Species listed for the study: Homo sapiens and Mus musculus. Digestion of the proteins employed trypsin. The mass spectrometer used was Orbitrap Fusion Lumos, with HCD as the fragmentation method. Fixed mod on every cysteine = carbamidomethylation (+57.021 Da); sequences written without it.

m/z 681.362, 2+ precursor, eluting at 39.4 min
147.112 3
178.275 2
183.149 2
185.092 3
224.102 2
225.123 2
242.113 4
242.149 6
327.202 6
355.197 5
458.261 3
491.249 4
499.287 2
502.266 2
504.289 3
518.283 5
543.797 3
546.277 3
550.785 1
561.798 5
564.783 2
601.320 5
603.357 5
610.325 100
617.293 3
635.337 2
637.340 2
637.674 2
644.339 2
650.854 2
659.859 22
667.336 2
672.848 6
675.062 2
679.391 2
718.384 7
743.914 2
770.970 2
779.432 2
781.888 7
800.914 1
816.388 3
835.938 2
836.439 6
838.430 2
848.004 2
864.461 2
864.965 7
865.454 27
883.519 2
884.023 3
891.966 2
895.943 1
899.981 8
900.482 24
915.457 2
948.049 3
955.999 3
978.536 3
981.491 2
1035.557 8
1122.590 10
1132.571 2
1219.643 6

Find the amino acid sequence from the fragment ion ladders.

The precursor at m/z 681.362, charge 2+, has a neutral mass of 1360.709 Da.

y series, C-terminal end first, starting from the mass of water plus a proton (19.018):
y1 147.112: +128.094 = K
y? 504.289: +357.177 = a gap, left open
y? 603.357: +99.068 = V
y? 718.384: +115.027 = D
y? 865.454: +147.070 = F
y? 978.536: +113.082 = L/I
y? 1035.557: +57.021 = G
y? 1122.590: +87.033 = S
y? 1219.643: +97.053 = P
The gap from the last y ion to the whole peptide (MH+) is 142.07, which corresponds to perhaps A + A

Sequence with mass gaps: (142.07 Da)PSGLFDV(357.177 Da)K. L = Leu or Ile.

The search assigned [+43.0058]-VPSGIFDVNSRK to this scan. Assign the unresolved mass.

142.07 Da is [+43.0058]-V, whose residues add up to 142.074.
357.177 Da is NSR, whose residues add up to 357.176.
The whole peptide comes to 1360.710 Da, against 1360.709 measured.

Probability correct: 0.90
Annotated peaks: 147.112 -> y1; 504.289 -> y4; 603.357 -> y5; 718.384 -> y6; 865.454 -> y7; 978.536 -> y8; 1035.557 -> y9; 518.283 -> y9++; 1122.590 -> y10; 561.798 -> y10++; 1219.643 -> y11; 610.325 -> y11++; 644.339 -> b6; 601.320 -> y11-H2O++; 672.848 -> precursor-NH3++; 185.092 -> PS internal; 224.102 -> PSG-H2O internal; 242.113 -> PSG internal; 355.197 -> PSGI internal; 502.266 -> PSGIF internal; 617.293 -> PSGIFD internal